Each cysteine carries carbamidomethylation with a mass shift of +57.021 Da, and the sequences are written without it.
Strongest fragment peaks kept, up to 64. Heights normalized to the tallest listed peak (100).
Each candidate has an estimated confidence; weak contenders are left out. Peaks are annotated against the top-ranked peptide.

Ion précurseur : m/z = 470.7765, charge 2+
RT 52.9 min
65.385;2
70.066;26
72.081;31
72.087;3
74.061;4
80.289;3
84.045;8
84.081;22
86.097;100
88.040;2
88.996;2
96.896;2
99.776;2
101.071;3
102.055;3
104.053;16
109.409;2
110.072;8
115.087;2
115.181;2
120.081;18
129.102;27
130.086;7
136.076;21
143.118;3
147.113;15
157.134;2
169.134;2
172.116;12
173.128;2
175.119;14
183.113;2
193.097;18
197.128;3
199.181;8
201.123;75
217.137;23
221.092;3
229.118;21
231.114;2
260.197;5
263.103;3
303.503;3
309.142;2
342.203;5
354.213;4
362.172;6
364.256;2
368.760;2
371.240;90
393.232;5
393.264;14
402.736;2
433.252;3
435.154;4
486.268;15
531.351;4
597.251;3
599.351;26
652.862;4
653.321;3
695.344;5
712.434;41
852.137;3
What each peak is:
imm(L/I) 86.10
y3+ 371.24
a2+ 201.12
y6+ 712.43
imm(V) 72.08
y5+ 599.35
imm(P) 70.07
b2+ 229.12
y4+ 486.27
y1+ 175.12
b3+ 342.20
y3-NH3+ 354.21
int(PV) 197.13
a1+ 88.04
int(PV-CO) 169.13
Candidate: DILLDPVR (confidence 99%)
Modifications: none
Chemical formula: C42H73N11O13
Calculated mass: 939.5389 Da
Explained intensity: 59%
Cleavages seen: 5 of 7
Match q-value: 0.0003
Stretches of unproven order: D1-I2, P6-V7

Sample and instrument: The specimen is from Schistosoma mansoni. Recorded for this sample: material: esophageal fragment; time: adult, 45 days after mouse infection. The protease here was trypsin.